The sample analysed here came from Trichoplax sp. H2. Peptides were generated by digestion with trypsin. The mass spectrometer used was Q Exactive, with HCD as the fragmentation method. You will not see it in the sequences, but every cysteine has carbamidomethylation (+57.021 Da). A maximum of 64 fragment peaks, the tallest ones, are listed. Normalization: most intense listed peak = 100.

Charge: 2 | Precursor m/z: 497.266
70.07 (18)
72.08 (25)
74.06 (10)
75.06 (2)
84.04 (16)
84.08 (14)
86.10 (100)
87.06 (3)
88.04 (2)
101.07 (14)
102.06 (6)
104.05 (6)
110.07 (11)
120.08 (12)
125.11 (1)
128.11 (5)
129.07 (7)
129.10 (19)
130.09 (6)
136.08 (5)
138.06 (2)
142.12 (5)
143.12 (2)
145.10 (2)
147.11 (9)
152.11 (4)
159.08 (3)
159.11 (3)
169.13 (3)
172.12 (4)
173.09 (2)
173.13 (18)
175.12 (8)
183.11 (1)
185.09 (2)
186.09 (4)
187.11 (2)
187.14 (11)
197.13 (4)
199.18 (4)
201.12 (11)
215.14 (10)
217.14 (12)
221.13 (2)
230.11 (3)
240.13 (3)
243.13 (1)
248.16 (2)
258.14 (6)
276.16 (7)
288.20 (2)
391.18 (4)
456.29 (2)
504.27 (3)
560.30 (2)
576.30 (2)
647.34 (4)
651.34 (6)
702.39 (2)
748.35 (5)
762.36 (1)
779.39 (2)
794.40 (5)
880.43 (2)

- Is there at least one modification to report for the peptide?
  No modification to report.

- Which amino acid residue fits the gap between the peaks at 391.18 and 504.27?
  Peak-to-peak difference 113.09; matches leucine or isoleucine (L/I), residue mass 113.08.

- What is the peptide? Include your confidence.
  LTQFIDEK, very high, 99%

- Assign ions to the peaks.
  74.06 [imm. T], 84.04 [imm. E-H2O], 84.08 [imm. K-NH3], 86.10 [imm. L/I], 88.04 [imm. D], 101.07 [imm. Q], 102.06 [imm. E], 120.08 [imm. F], 129.10 [y1-H2O], 130.09 [y1-NH3], 147.11 [y1], 187.14 [a2], 197.13 [b2-H2O], 215.14 [b2], 258.14 [y2-H2O], 276.16 [y2], 391.18 [y3], 504.27 [y4], 651.34 [y5], 762.36 [y6-NH3], 779.39 [y6], 880.43 [y7]

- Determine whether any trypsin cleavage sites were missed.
  There are none.

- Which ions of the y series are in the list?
  y1, y2, y3, y4, y5, y6 and y7.

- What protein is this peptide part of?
  fumarate hydratase (TRIADDRAFT_50429, B3S033, Trichoplax adhaerens), residues 198 to 205.

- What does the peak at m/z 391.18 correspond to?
  Ion: y3. m/z: 391.18. Corresponds to the last 3 residues (DEK), charge 1+.